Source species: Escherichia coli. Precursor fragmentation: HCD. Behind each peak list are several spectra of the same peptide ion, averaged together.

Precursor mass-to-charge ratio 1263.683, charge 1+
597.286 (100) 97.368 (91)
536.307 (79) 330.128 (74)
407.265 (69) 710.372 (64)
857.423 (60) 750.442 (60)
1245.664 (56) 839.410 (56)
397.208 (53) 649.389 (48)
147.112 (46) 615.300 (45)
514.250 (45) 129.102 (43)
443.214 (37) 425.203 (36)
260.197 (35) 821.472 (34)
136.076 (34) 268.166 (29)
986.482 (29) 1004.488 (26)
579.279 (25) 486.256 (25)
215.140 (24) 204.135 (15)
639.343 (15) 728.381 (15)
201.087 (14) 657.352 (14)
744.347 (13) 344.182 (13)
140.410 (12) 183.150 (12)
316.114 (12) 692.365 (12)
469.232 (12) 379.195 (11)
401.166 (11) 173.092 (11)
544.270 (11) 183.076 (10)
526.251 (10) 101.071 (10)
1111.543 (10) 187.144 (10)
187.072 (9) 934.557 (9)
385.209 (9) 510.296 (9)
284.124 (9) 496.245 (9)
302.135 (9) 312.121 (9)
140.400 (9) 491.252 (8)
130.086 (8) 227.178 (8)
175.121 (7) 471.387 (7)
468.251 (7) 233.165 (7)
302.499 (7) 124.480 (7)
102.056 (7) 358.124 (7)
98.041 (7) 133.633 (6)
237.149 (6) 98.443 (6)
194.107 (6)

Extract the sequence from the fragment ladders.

Taking the precursor at m/z 1263.683 with its charge of 1+, we get a neutral mass of 1262.676 Da.

The y series is read from the C-terminus and starts from water plus a proton (19.018):
y1 147.112: +128.094 = K
y2 260.197: +113.085 = L/I
y3 407.265: +147.068 = F
y4 536.307: +129.042 = E
y5 649.389: +113.082 = L/I
y6 750.442: +101.053 = T
y7 821.472: +71.030 = A
y8 934.557: +113.085 = L/I
From the last y ion up to MH+: 329.13 = a gap of unknown composition

b series, reading in from the N-terminus, initial value a proton (1.007):
b2 201.087: +200.080 = possibly A + E, or C + P (order not shown)
b3 330.128: +129.041 = E
b4 443.214: +113.086 = L/I
b5 514.250: +71.036 = A
b6 615.300: +101.050 = T
b7 728.381: +113.081 = L/I
b8 857.423: +129.042 = E
b9 1004.488: +147.065 = F
What remains between the final b ion and the whole peptide (MH+, less water)? 241.18 = possibly K + L/I (order not shown)

From these steps alone: <gap 200.080>ELATLEFLK. I and L are not distinguished.

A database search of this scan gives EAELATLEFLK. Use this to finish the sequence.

- EA: calculated 200.080, observed 200.080
The peptide's calculated mass is 1262.676 Da.

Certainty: 99%
Labelled peaks:
y1 +K 147.11
y2 +L 260.20
y3 +F 407.27
y4 +E 536.31
y5 +L 649.39
y6 +T 750.44
y7 +A 821.47
y8 +L 934.56
b2 +EA 201.09
b3 +E 330.13
b4 +L 443.21
b5 +A 514.25
b6 +T 615.30
b7 +L 728.38
b8 +E 857.42
b9 +F 1004.49
y1-H2O 129.10
b5-H2O 496.25
b6-H2O 597.29
b7-H2O 710.37
b8-H2O 839.41
b9-H2O 986.48
a1 102.06
a2 173.09
a3 302.14
a5 486.26
prec-H2O 1245.66
internal TL-CO 187.14
internal TL 215.14
internal TLE 344.18
internal AELA 385.21
internal TLEF 491.25